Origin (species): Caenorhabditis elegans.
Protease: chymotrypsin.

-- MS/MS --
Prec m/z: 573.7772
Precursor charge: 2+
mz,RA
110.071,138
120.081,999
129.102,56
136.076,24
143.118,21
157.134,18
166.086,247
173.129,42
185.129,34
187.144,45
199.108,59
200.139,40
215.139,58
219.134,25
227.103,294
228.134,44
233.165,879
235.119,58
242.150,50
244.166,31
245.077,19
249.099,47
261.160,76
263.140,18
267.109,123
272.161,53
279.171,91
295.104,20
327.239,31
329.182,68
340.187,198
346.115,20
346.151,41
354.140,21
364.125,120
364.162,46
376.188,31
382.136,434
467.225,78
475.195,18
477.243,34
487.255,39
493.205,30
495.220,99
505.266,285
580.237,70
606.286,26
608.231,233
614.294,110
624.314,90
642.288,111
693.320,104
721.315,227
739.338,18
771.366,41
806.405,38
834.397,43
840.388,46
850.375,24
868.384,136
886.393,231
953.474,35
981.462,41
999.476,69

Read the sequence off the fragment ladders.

Precursor m/z 573.7772, charge 2+, neutral mass 1145.540 Da.

y-ion ladder, read starting at the C-terminus, from H2O plus a proton (19.018):
y1 166.086: +147.068 = F
y2 279.171: +113.085 = L/I
y4 505.266: +226.095 = a gap, perhaps E + P
y6 771.366: +266.100 = a gap, perhaps E + H
y7 886.393: +115.027 = D
y8 999.476: +113.083 = L/I
From the last y ion up to MH+: 147.07 = F

The b ions, taken from the N-terminus, build up from a proton (1.007):
b2 261.160: +260.153 = a gap, perhaps F + L/I
b3 376.188: +115.028 = D
b5 642.288: +266.100 = a gap, perhaps E + H
b6 739.338: +97.050 = P
b7 868.384: +129.046 = E
b8 981.462: +113.078 = L/I
Subtracting water and the last b ion from MH+: 147.07 = F

Putting the steps together: FLD(266.100 Da)PELF. This is not a full sequence. I and L are not distinguished.

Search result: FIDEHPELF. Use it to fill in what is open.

Gap 266.100 -> EH (266.102)
Peptide mass: 1145.539 Da (calculated).

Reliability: very high
Fragment matches:
y(1) 166.086
y(2) 279.171
y(4) 505.266
y(6) 771.366
y(7) 886.393
y(8) 999.476
b(2) 261.160
b(3) 376.188
b(5) 642.288
b(6) 739.338
b(7) 868.384
b(8) 981.462
y(4)-H2O 487.255
y(5)-H2O 624.314
b(7)-H2O 850.375
a(2) 233.165
a(5) 614.294
a(7) 840.388
a(8) 953.474
internal PE-CO 199.108
internal PE 227.103
internal HP 235.119
internal DE 245.077
internal EH-H2O 249.099
internal EH 267.109
internal PEL 340.187
internal EHP-H2O 346.151
internal DEH-H2O 364.125
internal EHP 364.162
internal DEH 382.136
internal HPEL 477.243
internal EHPE 493.205
internal IDEH 495.220
imm H 110.071
imm F 120.081